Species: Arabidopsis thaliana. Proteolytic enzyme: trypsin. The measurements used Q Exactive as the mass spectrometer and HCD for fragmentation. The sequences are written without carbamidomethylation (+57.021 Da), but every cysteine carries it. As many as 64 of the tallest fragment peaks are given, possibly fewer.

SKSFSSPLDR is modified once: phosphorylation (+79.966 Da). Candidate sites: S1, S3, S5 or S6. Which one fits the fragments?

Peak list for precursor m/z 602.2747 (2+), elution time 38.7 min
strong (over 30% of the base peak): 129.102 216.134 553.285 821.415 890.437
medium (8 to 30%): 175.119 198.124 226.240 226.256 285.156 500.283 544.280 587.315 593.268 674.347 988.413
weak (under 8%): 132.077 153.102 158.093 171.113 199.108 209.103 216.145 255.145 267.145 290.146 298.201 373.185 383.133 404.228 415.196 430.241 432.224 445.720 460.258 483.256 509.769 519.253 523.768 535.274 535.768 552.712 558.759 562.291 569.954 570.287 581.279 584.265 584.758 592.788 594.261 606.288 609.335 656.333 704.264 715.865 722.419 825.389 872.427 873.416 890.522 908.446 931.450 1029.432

The modification is located at S3, i.e. SKS[Phospho]FSSPLDR. The ions b2 at 216.134, y9^2+ at 558.759 and y8 at 988.413 fit S3 and not S1. Compatible with b3 at 383.133, y6 at 674.347 and y7 at 821.415: S3. Not compatible: S5. Ion evidence (y5 at 587.315, y6 at 674.347 and y7 at 821.415) fits S3, not S6.

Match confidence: secure, 99%
Ions assigned:
ion	m/z
y1	175.12
y2	290.15
y4	500.28
y5	587.32
y6	674.35
y7	821.42
y8	988.41
y9^2+	558.76
b2	216.13
b3	383.13
b6	704.26
b9	1029.43
y1-NH3	158.09
y4-NH3	483.26
y5-NH3	570.29
y6-H2O	656.33
y8-H3PO4	890.44
y8-H3PO4^2+	445.72
y9-H3PO4^2+	509.77
b2-H2O	198.12
b2-NH3	199.11
b3-H3PO4	285.16
b4-H3PO4	432.22
b5-H3PO4	519.25
b6-H3PO4	606.29
b9-H3PO4	931.45
precursor-H3PO4^2+	553.29
precursor-H2O^2+	593.27